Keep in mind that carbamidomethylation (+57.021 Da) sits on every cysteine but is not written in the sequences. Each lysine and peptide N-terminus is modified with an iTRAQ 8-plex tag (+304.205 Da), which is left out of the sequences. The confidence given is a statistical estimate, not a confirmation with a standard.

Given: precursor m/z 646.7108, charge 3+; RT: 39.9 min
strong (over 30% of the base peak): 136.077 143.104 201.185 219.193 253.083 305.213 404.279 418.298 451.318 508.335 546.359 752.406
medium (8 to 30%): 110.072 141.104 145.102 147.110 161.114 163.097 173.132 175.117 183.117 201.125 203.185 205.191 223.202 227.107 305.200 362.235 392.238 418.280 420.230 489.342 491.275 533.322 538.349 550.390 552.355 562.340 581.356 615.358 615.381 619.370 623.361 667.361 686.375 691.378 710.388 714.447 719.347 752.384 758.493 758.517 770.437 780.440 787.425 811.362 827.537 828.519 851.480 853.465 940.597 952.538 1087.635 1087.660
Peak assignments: y1 at 451.318 | y2 at 508.335 | y4 at 752.406 | y5 at 851.480 | b1 at 418.298 | b2 at 489.342 | b3 at 546.359 | b5 at 758.517 | b8 at 1087.660 | y3-H2O at 619.370 | b6-H2O at 827.537 | b7-H2O at 940.597 | tag ion at 305.213
Shortlist:
- IAGVLSLEVDEGK: secure, 99%
Calculated mass: 1937.1295 Da
Precursor mass error: -9.7 ppm
Bond coverage: 8 of 12
From protein: Elongation factor Ts, mitochondrial (EFTS, A0A444YYV6)
Position in protein: 244-256
Protein's organism: Arachis hypogaea
Precursor neutral mass: 1937.111 Da
Stretches of unproven order: V4-L5, S6-E8, D10-E11

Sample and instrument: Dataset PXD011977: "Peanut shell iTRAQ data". Origin (species): Arachis hypogaea. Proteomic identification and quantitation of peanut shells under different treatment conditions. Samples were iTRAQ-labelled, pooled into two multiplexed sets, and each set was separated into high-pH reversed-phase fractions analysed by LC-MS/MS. The proteins had been digested by trypsin. MS/MS acquired on TripleTOF 5600.